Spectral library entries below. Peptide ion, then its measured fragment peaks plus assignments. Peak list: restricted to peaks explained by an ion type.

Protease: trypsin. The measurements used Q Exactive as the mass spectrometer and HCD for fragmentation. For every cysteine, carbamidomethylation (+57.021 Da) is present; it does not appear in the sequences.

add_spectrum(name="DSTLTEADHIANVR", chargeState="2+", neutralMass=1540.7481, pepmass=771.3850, peak_list=[(175.12, 56, "y(1)"), (187.14, 14, "TL-CO internal"), (215.14, 16, "TL internal"), (286.10, 97, "b(3)-H2O"), (304.11, 39, "b(3)"), (388.23, 14, "y(3)"), (399.19, 30, "b(4)-H2O"), (417.20, 14, "b(4)"), (459.27, 63, "y(4)"), (500.24, 18, "b(5)-H2O"), (512.76, 17, "y(9)++"), (518.24, 20, "b(5)"), (563.29, 51, "y(10)++"), (572.35, 25, "y(5)"), (619.83, 35, "y(11)++"), (670.36, 28, "y(12)++"), (709.41, 63, "y(6)"), (713.87, 21, "y(13)++"), (762.38, 66, "prec-H2O++"), (824.44, 47, "y(7)"), (895.48, 69, "y(8)"), (970.41, 18, "b(9)"), (1024.52, 77, "y(9)"), (1125.57, 100, "y(10)"), (1238.65, 19, "y(11)")])
Estimated probability: 0.99

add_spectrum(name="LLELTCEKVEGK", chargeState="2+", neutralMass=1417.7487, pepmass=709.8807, peak_list=[(102.06, 7, "immonium E"), (129.10, 19, "y(1)-H2O"), (147.11, 10, "y(1)"), (187.11, 8, "y(2)-NH3"), (199.18, 100, "a(2)"), (204.13, 34, "y(2)"), (215.14, 11, "LT internal"), (227.18, 94, "b(2)"), (243.13, 12, "LE internal"), (315.17, 8, "y(3)-H2O"), (333.18, 12, "y(3)"), (356.22, 45, "b(3)"), (432.24, 7, "y(4)"), (469.30, 9, "b(4)"), (532.28, 14, "y(9)++"), (587.79, 21, "y(10)-H2O++"), (596.80, 35, "y(10)++"), (653.34, 28, "y(11)++"), (689.38, 9, "y(6)"), (700.88, 10, "prec-H2O++"), (849.41, 24, "y(7)"), (859.42, 8, "b(7)"), (950.46, 46, "y(8)"), (1045.54, 9, "y(9)-H2O"), (1063.54, 30, "y(9)"), (1192.59, 39, "y(10)"), (1215.63, 13, "b(10)")])
Estimated probability: 0.99

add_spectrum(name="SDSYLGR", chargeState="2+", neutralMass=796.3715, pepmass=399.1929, peak_list=[(60.05, 40, "a(1)"), (86.10, 64, "immonium L/I"), (88.04, 3, "immonium D"), (136.08, 16, "immonium Y"), (158.09, 7, "y(1)-NH3"), (175.07, 65, "a(2)"), (175.12, 17, "y(1)"), (185.06, 3, "b(2)-H2O"), (203.07, 68, "b(2)"), (215.11, 10, "y(2)-NH3"), (223.11, 19, "SY-CO internal"), (232.14, 46, "y(2)"), (251.10, 9, "SY internal"), (272.09, 12, "b(3)-H2O"), (289.16, 3, "y(5)-H2O++"), (290.10, 14, "b(3)"), (328.20, 9, "y(3)-NH3"), (345.22, 78, "y(3)"), (346.67, 6, "y(6)-H2O++"), (508.29, 35, "y(4)"), (595.32, 100, "y(5)"), (710.34, 9, "y(6)")])
Estimated probability: 0.99

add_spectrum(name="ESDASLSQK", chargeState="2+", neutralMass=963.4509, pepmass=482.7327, peak_list=[(84.04, 17, "immonium E-H2O"), (84.08, 38, "immonium K-NH3"), (86.10, 14, "immonium L/I"), (88.04, 41, "immonium D"), (101.07, 7, "immonium Q"), (102.06, 26, "a(1)"), (129.10, 30, "y(1)-H2O"), (130.09, 15, "y(1)-NH3"), (147.11, 42, "y(1)"), (159.08, 22, "AS internal"), (173.13, 3, "SL-CO internal"), (187.07, 8, "DA internal"), (189.09, 21, "a(2)"), (199.07, 26, "b(2)-H2O"), (201.12, 7, "SL internal"), (203.07, 3, "SD internal"), (216.10, 14, "SQ internal"), (217.08, 11, "b(2)"), (256.09, 7, "SDA-H2O internal"), (257.16, 8, "y(2)-H2O"), (258.14, 16, "y(2)-NH3"), (274.10, 8, "SDA internal"), (275.17, 17, "y(2)"), (314.10, 50, "b(3)-H2O"), (345.17, 7, "y(3)-NH3"), (362.20, 73, "y(3)"), (385.13, 18, "b(4)-H2O"), (472.17, 12, "b(5)-H2O"), (475.29, 41, "y(4)"), (544.31, 4, "y(5)-H2O"), (562.32, 100, "y(5)"), (633.36, 34, "y(6)"), (748.38, 29, "y(7)"), (835.41, 8, "y(8)")])
Estimated probability: 0.99

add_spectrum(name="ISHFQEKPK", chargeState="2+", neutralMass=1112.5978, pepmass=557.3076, peak_list=[(84.08, 27, "immonium K-NH3"), (86.10, 30, "immonium L/I"), (101.11, 5, "immonium K"), (110.07, 49, "immonium H"), (129.10, 76, "y(1)-H2O"), (130.09, 8, "y(1)-NH3"), (147.11, 22, "y(1)"), (173.13, 11, "a(2)"), (201.12, 7, "b(2)"), (225.10, 20, "SH internal"), (226.15, 26, "y(2)-H2O"), (240.13, 8, "EK-H2O internal"), (244.17, 82, "y(2)"), (258.11, 9, "QE internal"), (258.14, 9, "EK internal"), (276.13, 6, "FQ internal"), (285.13, 8, "HF internal"), (320.17, 21, "b(3)-H2O"), (338.18, 29, "b(3)"), (372.26, 13, "y(3)"), (405.18, 9, "FQE internal"), (448.24, 19, "y(7)-H2O++"), (457.25, 100, "y(7)++"), (485.25, 9, "b(4)"), (491.76, 10, "y(8)-H2O++"), (500.76, 76, "y(8)++"), (542.24, 6, "HFQE internal"), (548.30, 22, "prec-H2O++"), (611.35, 5, "y(5)-H2O"), (612.34, 6, "y(5)-NH3"), (613.31, 10, "b(5)"), (629.36, 18, "y(5)"), (742.35, 14, "b(6)"), (776.43, 52, "y(6)"), (870.45, 13, "b(7)"), (913.49, 14, "y(7)"), (1000.52, 7, "y(8)")])
Estimated probability: 0.99